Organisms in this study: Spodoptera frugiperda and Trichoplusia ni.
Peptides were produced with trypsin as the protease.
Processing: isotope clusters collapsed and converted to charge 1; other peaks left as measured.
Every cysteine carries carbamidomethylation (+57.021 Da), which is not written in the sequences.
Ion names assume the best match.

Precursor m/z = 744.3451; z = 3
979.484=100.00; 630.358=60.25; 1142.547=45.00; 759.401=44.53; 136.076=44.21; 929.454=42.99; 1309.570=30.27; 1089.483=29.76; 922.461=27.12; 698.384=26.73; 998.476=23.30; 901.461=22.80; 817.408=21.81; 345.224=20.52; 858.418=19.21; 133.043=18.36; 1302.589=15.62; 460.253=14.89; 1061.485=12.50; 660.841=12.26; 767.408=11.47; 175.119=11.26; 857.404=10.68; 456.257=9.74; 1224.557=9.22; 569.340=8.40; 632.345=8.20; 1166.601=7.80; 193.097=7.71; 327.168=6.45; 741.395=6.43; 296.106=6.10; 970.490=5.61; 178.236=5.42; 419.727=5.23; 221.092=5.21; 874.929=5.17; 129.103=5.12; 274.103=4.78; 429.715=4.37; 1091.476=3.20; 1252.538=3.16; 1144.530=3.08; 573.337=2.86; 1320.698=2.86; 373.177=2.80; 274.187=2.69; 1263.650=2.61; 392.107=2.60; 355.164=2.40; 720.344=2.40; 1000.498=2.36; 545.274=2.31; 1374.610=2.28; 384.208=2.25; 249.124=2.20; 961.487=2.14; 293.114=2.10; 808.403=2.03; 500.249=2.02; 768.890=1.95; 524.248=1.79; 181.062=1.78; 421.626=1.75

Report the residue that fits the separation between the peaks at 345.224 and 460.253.
A gap of 115.029 fits aspartate (D), residue mass 115.027.

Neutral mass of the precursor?
2230.013 Da; that is (m/z − 1.00728) times 3.

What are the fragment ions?
175.119 -> y1 +R; 274.187 -> y2 +V; 345.224 -> y3 +A; 460.253 -> y4 +D; 573.337 -> y5 +I; 630.358 -> y6 +G; 759.401 -> y7 +E; 922.461 -> y8 +Y; 979.484 -> y9 +G; 1142.547 -> y10 +Y; 1302.589 -> y11 +C; 456.257 -> b4; 569.340 -> b5 +I; 698.384 -> b6 +E; 858.418 -> b7 +C; 429.715 -> b7(2+); 929.454 -> b8 +A; 1089.483 -> b9 +C; 1252.538 -> b10 +Y; 1309.570 -> b11 +G; 741.395 -> y7-H2O; 901.461 -> a8; 1061.485 -> a9; 1224.557 -> a10; 193.097 -> internal YG-CO; 221.092 -> internal YG; 293.114 -> internal YE; 392.107 -> internal CAC; 133.043 -> immonium C(cam); 136.076 -> immonium Y

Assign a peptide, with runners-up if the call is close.
* IRADIECACYGYEGIDAVR	secure, 99%

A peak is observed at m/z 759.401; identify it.
m/z: 759.401 | Ion: y7 | Description: the last 7 residues (EGIDAVR), charge 1+

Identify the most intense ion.
m/z 979.484 is due to y9, that is, the last 9 residues (GYEGIDAVR), charge 1+.

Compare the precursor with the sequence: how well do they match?
Using the theoretical m/z of 744.3455, one obtains an error of -0.5 ppm.